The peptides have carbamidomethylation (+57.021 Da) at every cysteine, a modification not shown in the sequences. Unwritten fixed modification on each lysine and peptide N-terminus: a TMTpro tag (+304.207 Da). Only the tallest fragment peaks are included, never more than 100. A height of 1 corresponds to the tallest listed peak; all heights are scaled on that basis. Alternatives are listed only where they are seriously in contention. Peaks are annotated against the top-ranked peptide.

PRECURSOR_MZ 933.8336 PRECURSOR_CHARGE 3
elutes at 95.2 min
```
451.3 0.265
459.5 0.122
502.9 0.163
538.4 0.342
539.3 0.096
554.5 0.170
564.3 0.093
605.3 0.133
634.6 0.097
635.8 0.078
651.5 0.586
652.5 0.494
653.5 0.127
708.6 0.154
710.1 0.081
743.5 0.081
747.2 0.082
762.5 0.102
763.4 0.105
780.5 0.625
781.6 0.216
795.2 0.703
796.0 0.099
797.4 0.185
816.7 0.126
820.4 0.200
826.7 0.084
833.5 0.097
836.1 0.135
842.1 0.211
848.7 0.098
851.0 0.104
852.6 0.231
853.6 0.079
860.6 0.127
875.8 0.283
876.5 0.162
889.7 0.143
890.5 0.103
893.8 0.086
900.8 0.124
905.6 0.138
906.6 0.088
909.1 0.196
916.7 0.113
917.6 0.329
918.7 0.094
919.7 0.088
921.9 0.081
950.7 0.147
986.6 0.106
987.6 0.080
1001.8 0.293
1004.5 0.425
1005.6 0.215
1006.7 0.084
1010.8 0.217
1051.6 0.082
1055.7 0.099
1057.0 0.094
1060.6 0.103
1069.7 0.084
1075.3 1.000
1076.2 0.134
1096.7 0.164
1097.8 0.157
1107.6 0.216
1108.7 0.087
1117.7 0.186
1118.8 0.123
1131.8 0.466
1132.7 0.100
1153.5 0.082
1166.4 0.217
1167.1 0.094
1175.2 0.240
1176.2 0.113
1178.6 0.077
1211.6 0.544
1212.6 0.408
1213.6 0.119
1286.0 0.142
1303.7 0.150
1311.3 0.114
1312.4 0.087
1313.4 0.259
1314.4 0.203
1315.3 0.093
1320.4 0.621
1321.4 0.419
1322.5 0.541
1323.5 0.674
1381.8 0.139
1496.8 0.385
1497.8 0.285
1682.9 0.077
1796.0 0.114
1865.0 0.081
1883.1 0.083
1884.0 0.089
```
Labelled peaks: 451.3 y1 | 538.4 y2 | 651.5 y3 | 780.5 y4 | 917.6 y5 | 459.5 y5++ | 1004.5 y6 | 502.9 y6++ | 1117.7 y7 | 1303.7 y8 | 710.1 y9++ | 795.2 y11++ | 852.6 y12++ | 1069.7 y16++ | 605.3 b3 | 763.4 b5 | 820.4 b6 | 1096.7 b8 | 1211.6 b9 | 1381.8 b11 | 1496.8 b12 | 1682.9 b13 | 842.1 b13++ | 1796.0 b14 | 1883.1 b15 | 1075.3 b17++ | 1131.8 b18++ | 1175.2 b19++ | 762.5 y4-H2O | 986.6 y6-H2O | 889.7 b14-H2O++ | 1865.0 b15-H2O | 905.6 a7 | 539.3 y2 iso1 | 781.6 y4 iso1 | 918.7 y5 iso1 | 987.6 y6-H2O iso1 | 1005.6 y6 iso1 | 1118.8 y7 iso1 | 1497.8 b12 iso1 | 1884.0 b15 iso1
Call: ATQGTGLYDGLDWLSHELSK
Confidence: 0.99
Not ruled out: nothing close
Modifications: only the fixed ones | Monoisotopic mass: 2798.4736 Da | Precursor error: +1.9 ppm | Intensity explained: 50% | Bonds covered: 15 of 19 | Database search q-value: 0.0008 | Taxon: Homo sapiens | Precursor neutral mass: 2798.479 Da | Stretches of unproven order: A1-Q3, L7-Y8, G10-L11

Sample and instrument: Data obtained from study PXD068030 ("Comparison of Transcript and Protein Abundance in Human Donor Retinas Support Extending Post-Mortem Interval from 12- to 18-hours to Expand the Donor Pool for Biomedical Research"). The sample analysed here came from Homo sapiens. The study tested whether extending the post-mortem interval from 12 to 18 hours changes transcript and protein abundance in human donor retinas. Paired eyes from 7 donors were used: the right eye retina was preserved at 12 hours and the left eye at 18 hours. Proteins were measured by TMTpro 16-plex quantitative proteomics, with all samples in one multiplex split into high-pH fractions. Recorded for this sample: material: retina (macular punch inferior to fovea); mixed in multiplex: post-mortem interval 12 h and 18 h, 7 donors; fraction: high pH fraction 29% acetonitrile. Peptides were generated by digestion with trypsin. The instrument was Orbitrap Eclipse, and the fragmentation method was CID. Fragment m/z values are accurate only to about 0.5.